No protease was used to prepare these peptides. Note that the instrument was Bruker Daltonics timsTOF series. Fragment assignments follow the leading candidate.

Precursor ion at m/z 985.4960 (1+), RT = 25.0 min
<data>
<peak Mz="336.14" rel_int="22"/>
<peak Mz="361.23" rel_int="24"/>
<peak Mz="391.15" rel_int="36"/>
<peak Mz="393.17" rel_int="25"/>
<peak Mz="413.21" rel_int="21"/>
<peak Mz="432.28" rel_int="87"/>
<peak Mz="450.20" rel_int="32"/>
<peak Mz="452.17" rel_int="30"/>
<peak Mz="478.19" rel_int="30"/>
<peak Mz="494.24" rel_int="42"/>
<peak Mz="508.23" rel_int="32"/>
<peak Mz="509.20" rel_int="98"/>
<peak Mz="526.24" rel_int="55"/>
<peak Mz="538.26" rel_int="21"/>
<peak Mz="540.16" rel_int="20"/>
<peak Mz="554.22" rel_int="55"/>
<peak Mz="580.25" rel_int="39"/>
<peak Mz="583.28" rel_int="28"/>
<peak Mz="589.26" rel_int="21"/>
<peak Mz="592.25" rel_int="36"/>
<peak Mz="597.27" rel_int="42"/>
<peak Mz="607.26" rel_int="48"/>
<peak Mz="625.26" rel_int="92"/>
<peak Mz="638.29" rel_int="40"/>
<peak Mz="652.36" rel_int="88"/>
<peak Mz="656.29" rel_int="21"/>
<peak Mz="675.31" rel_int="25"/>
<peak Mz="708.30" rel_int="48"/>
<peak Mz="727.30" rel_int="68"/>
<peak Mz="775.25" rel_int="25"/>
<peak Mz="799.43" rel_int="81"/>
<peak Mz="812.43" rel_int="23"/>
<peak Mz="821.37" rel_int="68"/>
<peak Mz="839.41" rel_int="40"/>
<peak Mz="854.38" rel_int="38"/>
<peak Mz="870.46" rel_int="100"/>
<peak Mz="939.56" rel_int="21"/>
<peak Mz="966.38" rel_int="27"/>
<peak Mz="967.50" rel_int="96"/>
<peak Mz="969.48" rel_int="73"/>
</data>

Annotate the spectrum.
| m/z | ion |
|---|---|
| 432.28 | y4 |
| 652.36 | y6 |
| 799.43 | y7 |
| 870.46 | y8 |
| 554.22 | b5 |
| 625.26 | b6 |
| 607.26 | b6-H2O |
| 708.30 | b7-H2O |
| 821.37 | b8-H2O |
| 597.27 | a6 |
| 393.17 | int GYAT |

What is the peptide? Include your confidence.
#1 DAFGYATLK [near certain]

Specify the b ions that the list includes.
b5 and b6.